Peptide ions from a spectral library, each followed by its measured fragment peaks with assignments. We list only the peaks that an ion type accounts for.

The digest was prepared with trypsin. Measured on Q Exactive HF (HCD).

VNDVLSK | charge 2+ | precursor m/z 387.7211
129.103 55 y1-H2O
130.087 27 y1-NH3
147.113 46 y1
202.081 19 int ND-CO
215.102 18 int DV
216.133 17 y2-H2O
230.078 49 int ND
234.146 75 y2
328.186 18 int DVL
329.147 100 b3
347.230 48 y3
446.297 23 y4
561.327 29 y5
675.365 43 y6
Probability: 99%

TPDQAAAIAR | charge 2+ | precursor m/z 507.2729
101.071 85 imm(Q)
171.113 57 a2
175.119 100 y1
430.279 48 y4
501.316 60 y5
572.349 80 y6
700.409 65 y7
815.430 72 y8
Probability: 99%